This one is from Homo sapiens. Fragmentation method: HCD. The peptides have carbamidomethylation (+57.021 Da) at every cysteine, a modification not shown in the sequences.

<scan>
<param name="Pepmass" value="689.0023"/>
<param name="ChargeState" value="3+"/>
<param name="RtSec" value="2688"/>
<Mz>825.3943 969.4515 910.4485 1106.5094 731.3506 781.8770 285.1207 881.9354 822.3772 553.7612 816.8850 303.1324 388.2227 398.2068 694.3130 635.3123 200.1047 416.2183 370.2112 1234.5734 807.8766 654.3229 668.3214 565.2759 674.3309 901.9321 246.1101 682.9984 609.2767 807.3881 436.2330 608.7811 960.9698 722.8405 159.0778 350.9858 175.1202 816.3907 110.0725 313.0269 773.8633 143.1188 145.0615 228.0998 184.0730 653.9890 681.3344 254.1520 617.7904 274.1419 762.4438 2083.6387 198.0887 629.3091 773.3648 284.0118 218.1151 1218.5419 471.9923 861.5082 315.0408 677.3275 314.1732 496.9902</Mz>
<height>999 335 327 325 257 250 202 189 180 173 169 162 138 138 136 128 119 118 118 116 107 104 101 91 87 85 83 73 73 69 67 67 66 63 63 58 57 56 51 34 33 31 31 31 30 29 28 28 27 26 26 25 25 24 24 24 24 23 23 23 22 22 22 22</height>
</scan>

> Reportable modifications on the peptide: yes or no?
No modification to report.

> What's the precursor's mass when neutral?
2063.985 Da, which is the difference m/z − 1.00728 multiplied by 3.

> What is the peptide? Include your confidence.
SGTGLSTNLQHFQEENFR - secure

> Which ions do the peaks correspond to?
175.1202 y1
436.2330 y3
565.2759 y4
694.3130 y5
822.3772 y6
969.4515 y7
1106.5094 y8
553.7612 y8++
1234.5734 y9
617.7904 y9++
674.3309 y10++
731.3506 y11++
781.8770 y12++
825.3943 y13++
881.9354 y14++
910.4485 y15++
960.9698 y16++
145.0615 b2
246.1101 b3
303.1324 b4
416.2183 b5
608.7811 y9-H2O++
609.2767 y9-NH3++
722.8405 y11-NH3++
773.3648 y12-NH3++
816.3907 y13-H2O++
816.8850 y13-NH3++
901.9321 y15-NH3++
228.0998 b3-H2O
285.1207 b4-H2O
398.2068 b5-H2O
677.3275 b13-H2O++
218.1151 a3
388.2227 a5
682.9984 p-H2O+++
159.0778 int(GT)
110.0725 imm. H
773.8633 y12-NH3++ M+1

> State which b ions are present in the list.
b2, b3, b4 and b5.